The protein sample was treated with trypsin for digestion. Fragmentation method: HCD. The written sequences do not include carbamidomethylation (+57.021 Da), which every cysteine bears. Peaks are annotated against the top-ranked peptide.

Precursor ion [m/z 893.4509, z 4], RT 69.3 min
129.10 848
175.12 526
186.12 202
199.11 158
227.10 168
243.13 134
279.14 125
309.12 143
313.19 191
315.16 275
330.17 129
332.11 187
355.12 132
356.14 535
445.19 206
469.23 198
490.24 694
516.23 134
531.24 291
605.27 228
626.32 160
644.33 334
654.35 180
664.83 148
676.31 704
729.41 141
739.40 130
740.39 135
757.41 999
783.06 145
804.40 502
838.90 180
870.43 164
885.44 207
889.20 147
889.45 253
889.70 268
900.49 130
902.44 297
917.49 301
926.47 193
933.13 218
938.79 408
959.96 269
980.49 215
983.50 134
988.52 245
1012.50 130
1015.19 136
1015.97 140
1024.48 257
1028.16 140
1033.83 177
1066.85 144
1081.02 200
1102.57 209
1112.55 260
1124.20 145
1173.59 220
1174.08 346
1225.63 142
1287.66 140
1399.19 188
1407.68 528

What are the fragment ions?
175.12 y1; 490.24 y3; 605.27 y4; 676.31 y5; 804.40 y6; 917.49 y7; 988.52 y8; 1102.57 y9; 1287.66 y11; 902.44 y15++; 959.96 y16++; 1024.48 y17++; 1081.02 y18++; 1173.59 y20++; 1407.68 y24++; 938.79 y24+++; 315.16 b3; 531.24 b5; 644.33 b6; 757.41 b7; 983.50 b9; 1112.55 b10; 1225.63 b11; 885.44 b24+++; 1015.97 y17-NH3++; 1399.19 y24-NH3++; 626.32 b6-H2O; 739.40 b7-H2O; 740.39 b7-NH3; 729.41 a7; 889.20 parent-NH3++++; 186.12 internal GK; 199.11 internal PE-CO; 227.10 internal PE; 243.13 internal EI; 330.17 internal TDL; 332.11 internal DTD; 356.14 internal PEE; 445.19 internal DTDL; 469.23 internal LPEE; 654.35 internal PEEIGK; 889.45 parent-NH3++++ M+1; 889.70 parent-NH3++++ M+2; 1174.08 y20++ M+1

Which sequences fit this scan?
KADTDLLPEEIGKLEDKVECANNALKADWER [0.99]

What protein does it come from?
Sorting nexin-7 (SNX7, Q9UNH6), residues 306 to 336.

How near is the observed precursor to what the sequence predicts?
By calculation the m/z is 893.4491, which means an error of +2.0 ppm.